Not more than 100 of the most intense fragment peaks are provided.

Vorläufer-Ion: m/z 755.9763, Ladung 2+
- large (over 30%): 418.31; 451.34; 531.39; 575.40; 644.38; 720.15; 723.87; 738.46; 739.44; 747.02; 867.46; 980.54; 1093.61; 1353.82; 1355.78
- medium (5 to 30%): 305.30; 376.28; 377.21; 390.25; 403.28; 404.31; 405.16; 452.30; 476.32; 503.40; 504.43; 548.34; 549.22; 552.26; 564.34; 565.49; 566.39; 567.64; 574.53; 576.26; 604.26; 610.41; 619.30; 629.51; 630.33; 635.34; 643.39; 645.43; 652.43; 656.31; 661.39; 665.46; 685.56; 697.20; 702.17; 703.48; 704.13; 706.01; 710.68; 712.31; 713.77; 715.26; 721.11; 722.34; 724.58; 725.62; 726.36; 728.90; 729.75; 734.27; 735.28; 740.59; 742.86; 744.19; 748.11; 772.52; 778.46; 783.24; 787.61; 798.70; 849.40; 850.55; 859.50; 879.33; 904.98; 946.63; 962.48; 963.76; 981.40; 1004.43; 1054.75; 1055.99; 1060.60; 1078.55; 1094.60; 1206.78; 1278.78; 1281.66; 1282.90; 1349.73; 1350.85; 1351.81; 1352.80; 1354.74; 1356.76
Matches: {"(+304.21)-IIIQSSNK(+304.21)": "very strong, 99%"}
Formula: C55[13C]14H121N13[15N]4O19
Calculated mass: 1509.9376 Da
Share of listed intensity explained: 40%
Cleavages seen: 7 of 7
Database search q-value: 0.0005
Taxon: Homo sapiens
Precursor neutral mass: 1509.938 Da
Fragment matches:
| m/z | ion |
|---|---|
| 390.25 | a1 |
| 418.31 | b1 |
| 451.34 | y1 |
| 452.30 | y1 13C |
| 503.40 | a2 |
| 531.39 | b2 |
| 548.34 | y2-17 |
| 549.22 | y2-17 13C |
| 565.49 | y2 |
| 635.34 | y3-17 |
| 644.38 | b3 |
| 645.43 | b3 13C |
| 652.43 | y3 |
| 739.44 | y4 |
| 740.59 | y4 13C |
| 747.02 | p-18^2+ |
| 772.52 | b4 |
| 859.50 | b5 |
| 867.46 | y5 |
| 946.63 | b6 |
| 980.54 | y6 |
| 981.40 | y6 13C |
| 1060.60 | b7 |
| 1093.61 | y7 |
| 1094.60 | y7 13C |

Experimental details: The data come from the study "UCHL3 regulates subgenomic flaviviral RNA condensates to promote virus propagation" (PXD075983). organism=Homo sapiens. The sample: strain: HEK293; material: streptavidin pulldown of cell lysate; extract: biotinylated proteins (BASU proximity labelling, streptavidin enrichment); mixed conditions: ZIKV sfRNA-BoxB or control RNA motif, Zika virus or mock infection. Protease: trypsin. For these measurements the instrument was Q Exactive HF and fragmentation was done by CID. Fragment m/z values are accurate only to about 0.5.